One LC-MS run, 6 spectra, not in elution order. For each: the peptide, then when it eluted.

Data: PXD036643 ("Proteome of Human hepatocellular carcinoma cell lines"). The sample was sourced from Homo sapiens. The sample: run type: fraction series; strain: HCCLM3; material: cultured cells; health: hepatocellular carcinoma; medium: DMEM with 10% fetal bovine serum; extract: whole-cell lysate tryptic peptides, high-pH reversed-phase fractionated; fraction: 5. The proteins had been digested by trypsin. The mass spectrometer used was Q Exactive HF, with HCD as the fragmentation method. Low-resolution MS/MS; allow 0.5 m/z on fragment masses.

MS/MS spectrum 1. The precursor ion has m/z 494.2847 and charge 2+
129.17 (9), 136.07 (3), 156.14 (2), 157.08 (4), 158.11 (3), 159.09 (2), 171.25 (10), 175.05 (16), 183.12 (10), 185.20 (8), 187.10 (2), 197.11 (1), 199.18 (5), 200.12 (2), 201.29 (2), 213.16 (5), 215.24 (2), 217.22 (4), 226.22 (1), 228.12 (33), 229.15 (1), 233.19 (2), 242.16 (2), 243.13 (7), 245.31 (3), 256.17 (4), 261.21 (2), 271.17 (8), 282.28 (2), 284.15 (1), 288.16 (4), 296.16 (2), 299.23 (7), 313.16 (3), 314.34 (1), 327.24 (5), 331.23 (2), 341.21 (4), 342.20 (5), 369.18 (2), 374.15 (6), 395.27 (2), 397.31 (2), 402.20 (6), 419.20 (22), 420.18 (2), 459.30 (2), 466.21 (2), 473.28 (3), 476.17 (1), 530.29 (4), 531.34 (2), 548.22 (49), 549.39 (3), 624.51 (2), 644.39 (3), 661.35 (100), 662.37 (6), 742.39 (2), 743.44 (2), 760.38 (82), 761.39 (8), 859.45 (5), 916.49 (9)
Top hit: AGVVLEMIR, probability 0.99
Fragment annotation: b2 = 129.17, y1-18 = 157.08, y1 = 175.05, b3 = 228.12, y2-17 = 271.17, y2 = 288.16, a4 = 299.23, b4 = 327.24, y3-17 = 402.20, y3 = 419.20, y3 isotope = 420.18, y4-18 = 530.29, y4 = 548.22, y4 isotope = 549.39, y5-17 = 644.39, y5 = 661.35, y5 isotope = 662.37, y6 = 760.38, y6 isotope = 761.39, y7 = 859.45, y8 = 916.49
Eluted at 54.8 min

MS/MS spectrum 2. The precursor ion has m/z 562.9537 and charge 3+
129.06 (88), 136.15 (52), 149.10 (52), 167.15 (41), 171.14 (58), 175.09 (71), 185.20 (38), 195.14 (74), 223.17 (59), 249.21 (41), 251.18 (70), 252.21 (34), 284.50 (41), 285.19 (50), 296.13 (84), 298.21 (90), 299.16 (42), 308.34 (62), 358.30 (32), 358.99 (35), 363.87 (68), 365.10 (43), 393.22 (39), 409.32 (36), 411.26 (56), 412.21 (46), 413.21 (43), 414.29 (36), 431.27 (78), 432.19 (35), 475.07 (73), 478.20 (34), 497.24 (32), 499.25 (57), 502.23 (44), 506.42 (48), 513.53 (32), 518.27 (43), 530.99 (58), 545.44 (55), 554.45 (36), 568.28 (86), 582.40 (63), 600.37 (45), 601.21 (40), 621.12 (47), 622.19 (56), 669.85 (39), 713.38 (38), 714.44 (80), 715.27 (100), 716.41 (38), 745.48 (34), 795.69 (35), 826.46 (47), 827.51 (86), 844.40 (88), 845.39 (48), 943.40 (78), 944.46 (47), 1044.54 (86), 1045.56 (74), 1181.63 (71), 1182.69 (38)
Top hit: PTGHLHTVEFHQQR, probability 0.99
Fragment annotation: a2 = 171.14, y1 = 175.09, b4 = 393.22, y3 = 431.27, y4 = 568.28, y5 = 715.27, y13^2+ = 795.69, y6 = 844.40, y6 isotope = 845.39, y7 = 943.40, y7 isotope = 944.46, y8 = 1044.54, y9 = 1181.63, y9 isotope = 1182.69
Eluted at 29.0 min

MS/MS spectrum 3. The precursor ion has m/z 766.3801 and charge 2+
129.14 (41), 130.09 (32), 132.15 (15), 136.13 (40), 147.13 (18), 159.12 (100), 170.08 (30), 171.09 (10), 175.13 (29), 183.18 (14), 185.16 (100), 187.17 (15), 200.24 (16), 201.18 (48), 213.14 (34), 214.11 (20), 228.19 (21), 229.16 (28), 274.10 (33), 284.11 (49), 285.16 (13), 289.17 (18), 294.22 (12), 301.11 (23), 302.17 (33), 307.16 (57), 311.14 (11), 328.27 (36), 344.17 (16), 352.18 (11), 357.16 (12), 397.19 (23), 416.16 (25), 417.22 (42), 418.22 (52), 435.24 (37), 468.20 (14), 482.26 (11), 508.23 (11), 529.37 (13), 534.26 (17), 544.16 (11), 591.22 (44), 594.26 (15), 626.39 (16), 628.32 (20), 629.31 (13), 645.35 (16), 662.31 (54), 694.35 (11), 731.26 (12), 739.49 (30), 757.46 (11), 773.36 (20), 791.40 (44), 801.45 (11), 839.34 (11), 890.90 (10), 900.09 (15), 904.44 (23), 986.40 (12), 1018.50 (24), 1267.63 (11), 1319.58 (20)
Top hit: LVDWNLEAGVQC(cam)K, probability 0.99
Fragment annotation: y1-18 = 129.14, y1 = 147.13, imm. W = 159.12, a2 = 185.16, b2 = 213.14, y2-18 = 289.17, y2 = 307.16, b3 = 328.27, y3-18 = 417.22, y3-17 = 418.22, y3 = 435.24, y4 = 534.26, y5 = 591.22, b5 = 628.32, y6-17 = 645.35, y6 = 662.31, precursor-18^2+ = 757.46, y7-18 = 773.36, y7 = 791.40, y8 = 904.44, y9 = 1018.50, y11 = 1319.58
Eluted at 56.0 min

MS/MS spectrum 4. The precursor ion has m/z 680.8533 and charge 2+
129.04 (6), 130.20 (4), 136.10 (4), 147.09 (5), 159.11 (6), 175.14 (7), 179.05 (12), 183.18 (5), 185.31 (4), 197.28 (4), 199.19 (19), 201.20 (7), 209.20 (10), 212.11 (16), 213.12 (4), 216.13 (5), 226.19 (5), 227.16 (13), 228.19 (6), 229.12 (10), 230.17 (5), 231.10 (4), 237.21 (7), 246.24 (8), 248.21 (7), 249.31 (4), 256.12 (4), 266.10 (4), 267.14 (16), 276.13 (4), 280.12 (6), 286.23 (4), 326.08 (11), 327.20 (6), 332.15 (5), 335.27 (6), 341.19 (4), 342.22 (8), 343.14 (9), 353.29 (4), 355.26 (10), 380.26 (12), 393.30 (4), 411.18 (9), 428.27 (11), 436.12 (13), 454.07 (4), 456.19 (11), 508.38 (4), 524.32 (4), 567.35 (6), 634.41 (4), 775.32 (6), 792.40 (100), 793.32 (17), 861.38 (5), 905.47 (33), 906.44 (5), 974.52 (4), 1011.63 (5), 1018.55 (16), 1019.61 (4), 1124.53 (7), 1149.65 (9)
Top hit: GGPMLLPQTYGAR, probability 0.99
Fragment annotation: imm. Y = 136.10, y1 = 175.14, b3 = 212.11, y2-17 = 229.12, y2 = 246.24, y3-17 = 286.23, b4-17 = 326.08, b4 = 343.14, a5 = 428.27, b5 = 456.19, y5 = 567.35, y7-17 = 775.32, y7 = 792.40, y7 isotope = 793.32, y8 = 905.47, y8 isotope = 906.44, y9 = 1018.55, y9 isotope = 1019.61, y10 = 1149.65
Eluted at 50.3 min

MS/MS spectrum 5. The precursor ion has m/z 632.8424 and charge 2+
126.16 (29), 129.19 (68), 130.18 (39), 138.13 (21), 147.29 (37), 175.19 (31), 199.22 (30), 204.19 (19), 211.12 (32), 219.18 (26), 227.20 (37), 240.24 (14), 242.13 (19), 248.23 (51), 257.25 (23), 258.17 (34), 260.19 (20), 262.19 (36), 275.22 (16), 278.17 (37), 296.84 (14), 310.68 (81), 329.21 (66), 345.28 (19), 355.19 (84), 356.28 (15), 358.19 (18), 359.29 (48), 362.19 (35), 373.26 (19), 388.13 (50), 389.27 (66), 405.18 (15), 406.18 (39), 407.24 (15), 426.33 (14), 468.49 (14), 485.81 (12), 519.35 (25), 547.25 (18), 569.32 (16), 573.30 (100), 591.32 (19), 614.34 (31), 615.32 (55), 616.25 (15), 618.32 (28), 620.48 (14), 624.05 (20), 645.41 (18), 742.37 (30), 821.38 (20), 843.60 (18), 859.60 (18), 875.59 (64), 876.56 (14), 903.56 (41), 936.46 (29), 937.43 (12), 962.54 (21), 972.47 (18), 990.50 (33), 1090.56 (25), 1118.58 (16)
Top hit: TARPPPPWSQK, probability 0.99
Fragment annotation: y1-18 = 129.19, y1 = 147.29, y2-18 = 257.25, b5^2+ = 262.19, y2 = 275.22, b6^2+ = 310.68, b3 = 329.21, y3-17 = 345.28, b7^2+ = 359.29, y3 = 362.19, b4 = 426.33, b6 = 620.48, precursor-18^2+ = 624.05, y5 = 645.41, y6 = 742.37, b8 = 903.56, y8 = 936.46, y8 isotope = 937.43, a9 = 962.54, b9-18 = 972.47, b9 = 990.50, a10 = 1090.56, b10 = 1118.58
Eluted at 24.9 min

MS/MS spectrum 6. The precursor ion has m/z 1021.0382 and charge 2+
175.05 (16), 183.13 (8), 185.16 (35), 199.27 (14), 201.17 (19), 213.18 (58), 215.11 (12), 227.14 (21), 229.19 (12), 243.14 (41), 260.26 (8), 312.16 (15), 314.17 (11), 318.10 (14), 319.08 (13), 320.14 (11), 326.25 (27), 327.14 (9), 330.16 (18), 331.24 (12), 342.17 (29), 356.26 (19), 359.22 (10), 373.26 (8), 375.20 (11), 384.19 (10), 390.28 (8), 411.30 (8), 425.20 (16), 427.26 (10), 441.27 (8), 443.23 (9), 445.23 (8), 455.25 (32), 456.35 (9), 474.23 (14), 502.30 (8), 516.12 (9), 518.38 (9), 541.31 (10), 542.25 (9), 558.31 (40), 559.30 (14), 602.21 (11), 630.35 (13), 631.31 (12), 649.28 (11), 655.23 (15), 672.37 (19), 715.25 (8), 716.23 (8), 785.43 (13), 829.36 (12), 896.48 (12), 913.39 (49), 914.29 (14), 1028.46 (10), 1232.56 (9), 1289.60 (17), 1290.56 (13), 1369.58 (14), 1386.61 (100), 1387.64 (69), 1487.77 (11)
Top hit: VILEVTPGGFDQINPATNR, probability 0.99
Fragment annotation: y1 = 175.05, a2 = 185.16, b2 = 213.18, b3 = 326.25, y3 = 390.28, a4 = 427.26, y4-18 = 443.23, b4 = 455.25, b4 isotope = 456.35, y5-17 = 541.31, y5 = 558.31, y5 isotope = 559.30, b6 or y6-17 = 655.23, y6 = 672.37, y7 = 785.43, y8-17 = 896.48, y8 = 913.39, y8 isotope = 914.29, y9 = 1028.46, y11 = 1232.56, y12 = 1289.60, y12 isotope = 1290.56, y13-17 or b13 = 1369.58, y13 = 1386.61, y13 isotope = 1387.64, y14 = 1487.77
Eluted at 63.7 min